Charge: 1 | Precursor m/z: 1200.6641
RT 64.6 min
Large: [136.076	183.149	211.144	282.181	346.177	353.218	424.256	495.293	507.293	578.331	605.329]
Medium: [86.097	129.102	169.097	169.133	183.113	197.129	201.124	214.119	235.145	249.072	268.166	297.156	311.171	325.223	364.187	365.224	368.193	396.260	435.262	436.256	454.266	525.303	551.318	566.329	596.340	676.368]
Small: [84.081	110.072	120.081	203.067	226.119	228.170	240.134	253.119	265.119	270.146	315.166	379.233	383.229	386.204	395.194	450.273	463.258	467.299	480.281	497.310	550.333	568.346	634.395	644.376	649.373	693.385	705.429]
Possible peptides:
1) TAPIAAAPLAAAY (prob. 0.99)
Formula: C56H89N13O16
Calculated mass: 1199.6550 Da
Matched intensity: 53%
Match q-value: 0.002
Protein match: Uncharacterized protein (HERILL_LOCUS5706, A0A7R8ULI3)
Residues: 75-87
Species: Hermetia illucens
Neutral mass: 1199.657 Da
Interpreted peaks: [(86.097, "imm. L/I"), (136.076, "imm. Y"), (214.119, "int AAA"), (240.134, "int AAP"), (253.119, "y2"), (270.146, "b3"), (282.181, "int API"), (311.171, "int AAAP"), (353.218, "int APIA"), (383.229, "b4"), (395.194, "y4"), (424.256, "int PIAAA"), (454.266, "b5"), (497.310, "a6"), (507.293, "b6-H2O"), (525.303, "b6"), (568.346, "a7"), (578.331, "b7-H2O"), (596.340, "b7"), (605.329, "y6"), (676.368, "y7")]

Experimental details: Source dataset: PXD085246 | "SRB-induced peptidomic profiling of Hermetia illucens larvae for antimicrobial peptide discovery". The specimen is from Hermetia illucens. Whole larvae collected 24 h after injection were ground in liquid nitrogen and lysed in 8 M urea with protease inhibitor, sonicated and centrifuged; peptides were collected by ultrafiltration and analysed by EASY-nLC 1200 nanoLC-MS/MS on a Q Exactive HF-X. Sample details: material: whole larvae; time: fifth-instar larvae, 24 h after challenge; treatment: untreated control; extract: 8 M urea lysate, ultrafiltration filtrate (peptides). No digest: the peptides were measured without adding a protease. Precursors were fragmented using HCD; instrument: Q Exactive HF-X.